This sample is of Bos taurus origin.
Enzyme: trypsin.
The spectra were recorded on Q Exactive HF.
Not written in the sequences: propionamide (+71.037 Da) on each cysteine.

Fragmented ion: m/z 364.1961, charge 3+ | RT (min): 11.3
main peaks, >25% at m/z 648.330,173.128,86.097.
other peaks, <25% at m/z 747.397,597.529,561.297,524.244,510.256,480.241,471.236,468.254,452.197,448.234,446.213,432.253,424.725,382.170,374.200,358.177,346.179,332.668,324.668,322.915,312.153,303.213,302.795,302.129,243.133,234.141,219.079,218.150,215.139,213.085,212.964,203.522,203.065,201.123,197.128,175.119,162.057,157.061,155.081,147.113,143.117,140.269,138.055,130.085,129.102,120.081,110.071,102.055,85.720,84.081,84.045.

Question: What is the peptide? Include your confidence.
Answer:
* LETVSEEKR (0.99)

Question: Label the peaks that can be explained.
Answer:
immonium E-H2O 84.045
immonium K-NH3 84.081
immonium L/I 86.097
immonium E 102.055
internal TV-CO 173.128
y(1) 175.119
internal TV 201.123
a(2) 215.139
b(2) 243.133
y(2) 303.213
y(5)²⁺ 324.668
y(6)²⁺ 374.200
y(7)²⁺ 424.725
y(3) 432.253
y(8)-H2O²⁺ 480.241
y(4) 561.297
y(5) 648.330
y(6) 747.397

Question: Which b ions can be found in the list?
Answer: b2.

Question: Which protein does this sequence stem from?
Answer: 2-oxoglutarate and iron dependent oxygenase domain containing 2 (OGFOD2, E1BBA9), residues 130 to 138.

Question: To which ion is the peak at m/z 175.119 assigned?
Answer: m/z 175.119: y(1), the last residue (R), charge 1+.